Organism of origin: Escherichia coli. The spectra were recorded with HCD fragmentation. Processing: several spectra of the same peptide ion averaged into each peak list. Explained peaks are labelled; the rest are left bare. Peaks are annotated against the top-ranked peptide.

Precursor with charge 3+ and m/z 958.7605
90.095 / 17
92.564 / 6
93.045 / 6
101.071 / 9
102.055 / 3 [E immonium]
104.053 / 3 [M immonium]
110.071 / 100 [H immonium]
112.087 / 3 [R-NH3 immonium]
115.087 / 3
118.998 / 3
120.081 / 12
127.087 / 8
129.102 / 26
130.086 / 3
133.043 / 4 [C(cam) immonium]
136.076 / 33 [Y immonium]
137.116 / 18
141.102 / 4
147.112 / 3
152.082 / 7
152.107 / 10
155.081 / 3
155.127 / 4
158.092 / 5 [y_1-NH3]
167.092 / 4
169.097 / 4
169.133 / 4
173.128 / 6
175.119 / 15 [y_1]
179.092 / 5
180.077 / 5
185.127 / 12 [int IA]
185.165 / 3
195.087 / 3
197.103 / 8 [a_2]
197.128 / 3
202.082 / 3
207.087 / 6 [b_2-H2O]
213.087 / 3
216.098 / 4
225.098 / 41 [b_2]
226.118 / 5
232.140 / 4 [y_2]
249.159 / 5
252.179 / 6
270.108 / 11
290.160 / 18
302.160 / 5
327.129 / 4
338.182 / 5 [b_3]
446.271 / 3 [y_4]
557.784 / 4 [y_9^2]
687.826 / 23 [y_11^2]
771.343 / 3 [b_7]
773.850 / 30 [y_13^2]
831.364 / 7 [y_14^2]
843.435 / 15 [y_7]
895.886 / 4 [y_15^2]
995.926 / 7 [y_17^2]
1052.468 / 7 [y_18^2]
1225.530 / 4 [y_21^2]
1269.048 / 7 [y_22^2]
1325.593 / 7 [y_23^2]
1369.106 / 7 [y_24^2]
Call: HSLSSC[Carbamidomethyl]VIAEEN[Deamidated]GDMERDYAYTIGR
P(correct): 0.99
Mods: carbamidomethylation on C6 and deamidation on N12
Elemental formula: C119H184N34O45S2
Calculated mass: 2873.2596 Da
Backbone bonds with an ion: 15 of 24
Source protein: Metalloprotease PmbA (pmbA, P0AFK0)
Species: Escherichia coli